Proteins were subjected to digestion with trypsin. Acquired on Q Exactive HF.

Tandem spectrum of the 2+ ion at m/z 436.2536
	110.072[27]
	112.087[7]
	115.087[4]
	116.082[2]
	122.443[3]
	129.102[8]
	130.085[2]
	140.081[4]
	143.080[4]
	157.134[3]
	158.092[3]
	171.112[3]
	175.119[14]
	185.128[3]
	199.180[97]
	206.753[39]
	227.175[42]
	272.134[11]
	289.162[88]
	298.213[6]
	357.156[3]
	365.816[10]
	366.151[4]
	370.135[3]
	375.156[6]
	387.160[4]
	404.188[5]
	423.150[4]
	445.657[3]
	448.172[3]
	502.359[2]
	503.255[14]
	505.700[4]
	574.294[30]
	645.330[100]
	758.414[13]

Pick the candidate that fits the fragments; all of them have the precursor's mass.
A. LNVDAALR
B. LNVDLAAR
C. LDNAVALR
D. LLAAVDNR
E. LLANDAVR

The answer is D. Matched b and y ion counts: 2 for A, 2 for B, 2 for C, 9 for D and 6 for E.

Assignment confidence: confident
Fragment ions: [(645.33, "y6"), (199.18, "a2"), (289.16, "y2"), (227.18, "b2"), (574.29, "y5"), (175.12, "y1"), (503.26, "y4"), (758.41, "y7"), (272.13, "y2-NH3"), (112.09, "immonium R-NH3"), (298.21, "b3"), (404.19, "y3"), (115.09, "int(AA-CO)"), (143.08, "int(AA)"), (387.16, "y3-NH3"), (185.13, "int(LA)"), (158.09, "y1-NH3"), (171.11, "int(AV)"), (157.13, "int(LA-CO)")]